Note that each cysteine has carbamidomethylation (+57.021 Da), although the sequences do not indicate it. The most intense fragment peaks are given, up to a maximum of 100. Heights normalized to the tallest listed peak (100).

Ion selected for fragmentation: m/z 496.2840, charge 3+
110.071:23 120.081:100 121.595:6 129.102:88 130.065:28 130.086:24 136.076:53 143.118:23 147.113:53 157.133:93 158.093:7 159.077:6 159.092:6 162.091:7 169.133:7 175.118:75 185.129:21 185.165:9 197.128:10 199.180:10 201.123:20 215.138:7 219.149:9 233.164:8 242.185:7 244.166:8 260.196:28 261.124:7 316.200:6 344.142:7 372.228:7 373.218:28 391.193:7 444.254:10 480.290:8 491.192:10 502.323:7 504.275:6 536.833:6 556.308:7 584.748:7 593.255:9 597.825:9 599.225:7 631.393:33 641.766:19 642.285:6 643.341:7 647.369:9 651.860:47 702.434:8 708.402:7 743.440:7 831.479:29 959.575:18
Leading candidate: ALDDIKESILELK
Posterior probability: 0.99
Mods: none | Formula: C66H115N15O23 | Backbone bonds with an ion: 9 of 12 | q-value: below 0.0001
Peaks accounted for: 129.10: y1-H2O, 130.09: y1-NH3, 147.11: y1, 157.13: a2, 185.13: b2, 242.19: y2-H2O, 260.20: y2, 344.14: internal LDD, 480.29: y8++, 502.32: y4, 536.83: y9++, 643.34: y11-NH3++, 651.86: y11++, 702.43: y6, 708.40: y12++, 831.48: y7, 959.58: y8

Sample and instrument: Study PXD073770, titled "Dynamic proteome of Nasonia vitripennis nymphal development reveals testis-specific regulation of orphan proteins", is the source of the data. This sample is of Nasonia vitripennis origin. Digestion enzyme: trypsin. MS instrument: Q Exactive HF.